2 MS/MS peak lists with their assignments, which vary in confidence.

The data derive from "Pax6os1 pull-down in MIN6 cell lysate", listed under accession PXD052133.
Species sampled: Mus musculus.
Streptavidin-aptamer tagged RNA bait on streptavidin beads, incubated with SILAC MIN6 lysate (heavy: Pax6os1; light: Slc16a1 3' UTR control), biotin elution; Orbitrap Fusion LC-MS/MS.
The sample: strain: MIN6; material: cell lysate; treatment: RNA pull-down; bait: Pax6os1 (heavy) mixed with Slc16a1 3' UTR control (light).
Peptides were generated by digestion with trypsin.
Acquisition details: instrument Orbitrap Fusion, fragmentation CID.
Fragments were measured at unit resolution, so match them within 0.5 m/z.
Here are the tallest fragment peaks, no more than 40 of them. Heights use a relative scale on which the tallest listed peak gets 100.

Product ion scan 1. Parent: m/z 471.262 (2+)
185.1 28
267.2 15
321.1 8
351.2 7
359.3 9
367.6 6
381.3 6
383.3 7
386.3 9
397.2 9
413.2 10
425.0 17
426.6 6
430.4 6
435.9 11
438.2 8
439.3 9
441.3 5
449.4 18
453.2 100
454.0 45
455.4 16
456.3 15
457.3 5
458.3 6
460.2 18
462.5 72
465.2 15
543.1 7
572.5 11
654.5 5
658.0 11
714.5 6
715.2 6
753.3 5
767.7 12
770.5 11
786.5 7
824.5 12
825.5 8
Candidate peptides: {"STLSQHLR": "low", "SSLQTHIR": "very low"}
More than one sequence is compatible with the scan.
Annotated peaks (top candidate): 425.0 y3; 753.3 y6; 654.5 b6; 462.5 parent-H2O++

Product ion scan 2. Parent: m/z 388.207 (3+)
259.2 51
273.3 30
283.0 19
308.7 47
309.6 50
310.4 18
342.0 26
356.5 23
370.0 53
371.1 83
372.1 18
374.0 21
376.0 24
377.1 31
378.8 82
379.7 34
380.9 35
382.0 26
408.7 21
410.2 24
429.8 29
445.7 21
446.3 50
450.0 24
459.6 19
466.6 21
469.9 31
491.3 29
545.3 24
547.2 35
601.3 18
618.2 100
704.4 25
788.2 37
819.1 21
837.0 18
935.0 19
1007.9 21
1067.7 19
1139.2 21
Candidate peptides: {"KTDTVANQGTK": "very high"}
Molecular formula: C47H83N15O19; Explained intensity: 31%; Protein match: Ribosome-binding protein 1 (Rrbp1, Q99PL5)
Annotated peaks: 547.2 y5; 618.2 y6; 309.6 y6++; 410.2 y8++; 446.3 b4; 545.3 b5; 273.3 b5++; 308.7 b6++; 429.8 b8++; 601.3 y6-NH3